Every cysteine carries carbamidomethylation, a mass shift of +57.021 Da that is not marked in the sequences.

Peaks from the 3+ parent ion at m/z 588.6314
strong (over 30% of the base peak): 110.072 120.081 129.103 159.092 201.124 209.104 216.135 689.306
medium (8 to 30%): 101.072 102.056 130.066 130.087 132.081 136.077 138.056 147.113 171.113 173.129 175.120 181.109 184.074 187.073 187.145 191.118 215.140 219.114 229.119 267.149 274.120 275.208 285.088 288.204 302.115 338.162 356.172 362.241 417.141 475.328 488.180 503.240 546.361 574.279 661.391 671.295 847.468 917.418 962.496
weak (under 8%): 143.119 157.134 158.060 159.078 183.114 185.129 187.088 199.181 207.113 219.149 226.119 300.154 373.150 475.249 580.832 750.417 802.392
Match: HAFFADIDWDALSKK (confidence 99%)
Elemental formula: C83H118N20O23
Monoisotopic mass: 1762.8679 Da
Error: +2.5 ppm
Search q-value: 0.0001
Protein: non-specific serine/threonine protein kinase (stk-10, V5IQP2)
Position in protein: 606-620
Precursor neutral mass: 1762.872 Da
Order not shown by the fragments: H1-A2
Annotated peaks:
ion	m/z
y1	147.113
y2	275.208
y3	362.241
y4	475.328
y5	546.361
y6	661.391
y7	847.468
y8	962.496
b2	209.104
b3	356.172
b4	503.240
b5	574.279
b6	689.306
b7	802.392
b8	917.418
y1-H2O	129.103
y1-NH3	130.087
b3-H2O	338.162
b6-H2O	671.295
a2	181.109
a4	475.249
int. AL-CO	157.134
int. AD-CO	159.078
int. LS-CO	173.129
int. LS-H2O	183.114
int. AL	185.129
int. AD	187.073
int. AF-CO	191.118
int. LS	201.124
int. SK	216.135
int. AF	219.114
int. DI	229.119
int. DW-CO	274.120
int. ADI	300.154
int. DW	302.115
int. WDA	373.150
int. DWD	417.141
int. DWDA	488.180
immonium H	110.072
immonium F	120.081
immonium W	159.092

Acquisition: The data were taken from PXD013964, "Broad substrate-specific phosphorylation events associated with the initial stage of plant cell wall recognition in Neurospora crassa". Sample: Neurospora crassa. Sample details: strain: FGSC 2489; genotype: wild type; medium: Vogel's salts, pre-grown on 2% sucrose; treatment: D-xylose; dose: 2 mM; time: 2 minute. Digestion enzyme: trypsin. The instrument in this experiment was Q Exactive.